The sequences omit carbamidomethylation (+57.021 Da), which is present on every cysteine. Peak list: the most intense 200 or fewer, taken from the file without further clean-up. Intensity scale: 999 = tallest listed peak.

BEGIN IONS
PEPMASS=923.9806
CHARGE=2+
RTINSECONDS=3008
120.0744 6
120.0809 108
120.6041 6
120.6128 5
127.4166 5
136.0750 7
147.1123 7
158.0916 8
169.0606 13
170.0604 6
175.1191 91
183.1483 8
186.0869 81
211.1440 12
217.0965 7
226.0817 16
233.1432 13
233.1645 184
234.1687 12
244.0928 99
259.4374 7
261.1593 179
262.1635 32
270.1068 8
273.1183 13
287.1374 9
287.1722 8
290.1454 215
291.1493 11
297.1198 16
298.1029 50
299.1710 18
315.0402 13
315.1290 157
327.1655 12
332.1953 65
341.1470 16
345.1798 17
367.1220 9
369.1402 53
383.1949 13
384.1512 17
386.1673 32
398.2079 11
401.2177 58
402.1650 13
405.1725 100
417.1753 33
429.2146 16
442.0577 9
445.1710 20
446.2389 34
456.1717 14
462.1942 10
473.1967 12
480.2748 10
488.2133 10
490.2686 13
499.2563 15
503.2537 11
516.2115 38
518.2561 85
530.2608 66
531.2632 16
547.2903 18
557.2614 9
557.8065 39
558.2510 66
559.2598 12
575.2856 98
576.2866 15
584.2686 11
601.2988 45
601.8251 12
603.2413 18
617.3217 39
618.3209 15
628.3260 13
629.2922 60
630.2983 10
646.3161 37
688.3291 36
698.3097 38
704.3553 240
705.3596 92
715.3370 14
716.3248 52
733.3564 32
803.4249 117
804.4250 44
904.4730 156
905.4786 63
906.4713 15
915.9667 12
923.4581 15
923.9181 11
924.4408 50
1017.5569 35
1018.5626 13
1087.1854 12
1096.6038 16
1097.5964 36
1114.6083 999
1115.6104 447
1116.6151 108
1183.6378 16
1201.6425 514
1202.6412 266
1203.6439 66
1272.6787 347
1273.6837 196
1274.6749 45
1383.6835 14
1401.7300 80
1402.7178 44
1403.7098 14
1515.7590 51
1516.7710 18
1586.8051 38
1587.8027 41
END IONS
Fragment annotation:
- F immonium, 120.0809
- y1-NH3, 158.0916
- y1, 175.1191
- internal PL-CO, 183.1483
- internal AN, 186.0869
- internal PL, 211.1440
- internal NE-H2O, 226.0817
- a2, 233.1645
- a2+i, 234.1687
- internal NE, 244.0928
- b2, 261.1593
- b2+i, 262.1635
- y2-NH3, 273.1183
- y2, 290.1454
- y2+i, 291.1493
- internal ANE-H2O, 297.1198
- internal LAN, 299.1710
- internal ANE, 315.1290
- b3, 332.1953
- internal ANEA, 386.1673
- y3, 405.1725
- b4-NH3, 429.2146
- b4, 446.2389
- y4, 518.2561
- a5, 547.2903
- y10²⁺, 557.8065
- b5-NH3, 558.2510
- b5-NH3+i, 559.2598
- b5, 575.2856
- b5+i, 576.2866
- y5, 617.3217
- a6, 618.3209
- y12-NH3²⁺, 628.3260
- b6-NH3, 629.2922
- b6-NH3+i, 630.2983
- b6, 646.3161
- y6, 704.3553
- a7, 705.3596
- b7-H2O, 715.3370
- b7-NH3, 716.3248
- b7, 733.3564
- y7, 803.4249
- y7+i, 804.4250
- y8, 904.4730
- y8+i, 905.4786
- y9, 1017.5569
- y9+i, 1018.5626
- y10-H2O, 1096.6038
- y10, 1114.6083
- y10+i, 1115.6104
- y10+2i, 1116.6151
- y11-H2O, 1183.6378
- y11, 1201.6425
- y11+i, 1202.6412
- y11+2i, 1203.6439
- y12, 1272.6787
- y12+i, 1273.6837
- y13, 1401.7300
- y14, 1515.7590
- y14+i, 1516.7710
- y15, 1586.8051
- y15+i, 1587.8027
Ranked matches:
- FLANEASPLTVSVIDDR (confidence 0.99)
PTMs: none
Formula: C81H131N21O28
Backbone bonds with an ion: 15 of 16
From protein: V-type proton ATPase subunit d 1 (ATP6V0D1, P61421)
Taxon: Homo sapiens
Precursor neutral mass: 1845.947 Da

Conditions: Sample: Homo sapiens. Fragmentation | HCD.